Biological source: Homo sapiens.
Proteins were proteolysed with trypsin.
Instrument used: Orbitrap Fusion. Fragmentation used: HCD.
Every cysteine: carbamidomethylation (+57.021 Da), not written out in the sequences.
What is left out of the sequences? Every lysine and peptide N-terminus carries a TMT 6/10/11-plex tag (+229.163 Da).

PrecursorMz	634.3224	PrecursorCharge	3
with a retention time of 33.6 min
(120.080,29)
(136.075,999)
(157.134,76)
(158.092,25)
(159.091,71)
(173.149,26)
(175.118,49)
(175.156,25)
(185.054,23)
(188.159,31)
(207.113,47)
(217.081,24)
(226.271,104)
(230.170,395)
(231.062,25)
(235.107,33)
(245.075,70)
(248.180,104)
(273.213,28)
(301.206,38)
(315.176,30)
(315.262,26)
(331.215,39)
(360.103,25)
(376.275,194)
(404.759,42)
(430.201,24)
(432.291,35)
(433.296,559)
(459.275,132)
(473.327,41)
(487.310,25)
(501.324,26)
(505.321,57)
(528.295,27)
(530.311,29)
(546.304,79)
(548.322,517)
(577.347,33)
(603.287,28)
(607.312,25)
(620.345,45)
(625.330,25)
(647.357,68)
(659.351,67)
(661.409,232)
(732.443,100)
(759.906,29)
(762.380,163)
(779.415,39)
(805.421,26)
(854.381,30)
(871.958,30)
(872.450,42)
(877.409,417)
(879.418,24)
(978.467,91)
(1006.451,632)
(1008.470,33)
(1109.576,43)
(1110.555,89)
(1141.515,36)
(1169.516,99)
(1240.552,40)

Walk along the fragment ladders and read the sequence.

Precursor neutral mass is 1899.945 Da (m/z 634.3224, charge state 3+).

y series | from C-terminus | start H2O + H+ (19.018):
y1 376.275: +357.257 = K(+229.16)
y2 433.296: +57.021 = G
y3 548.322: +115.026 = D
y4 661.409: +113.087 = L/I
y5 732.443: +71.034 = A
Final y -> MH+: 1168.51 = an open gap

b series from the N-terminal end, starting value H+ (1.007):
b1 331.215: +330.208 = T with the terminal +229.16
b2 459.275: +128.060 = Q
b3 546.304: +87.029 = S
b4 647.357: +101.053 = T
b5 762.380: +115.023 = D
b6 877.409: +115.029 = D
b7 1006.451: +129.042 = E
b8 1169.516: +163.065 = Y
b9 1240.552: +71.036 = A

The matched peptide reads TQSTDDEYALDGK and has a calculated mass of 1899.947 Da. The masses do not tell L from I, so that choice is not read from the ladders.

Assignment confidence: confident
Explained peaks: 376.275 = y_1 +K; 433.296 = y_2 +G; 548.322 = y_3 +D; 661.409 = y_4 +L; 732.443 = y_5 +A; 331.215 = b_1 +T; 459.275 = b_2 +Q; 546.304 = b_3 +S; 647.357 = b_4 +T; 762.380 = b_5 +D; 877.409 = b_6 +D; 1006.451 = b_7 +E; 1169.516 = b_8 +Y; 1240.552 = b_9 +A; 530.311 = y_3-H2O; 528.295 = b_3-H2O; 1141.515 = a_8; 207.113 = int. YA-CO; 217.081 = int. TD; 231.062 = int. DD; 235.107 = int. YA; 245.075 = int. DE; 360.103 = int. DDE; 136.075 = imm. Y; 230.170 = cleaved tag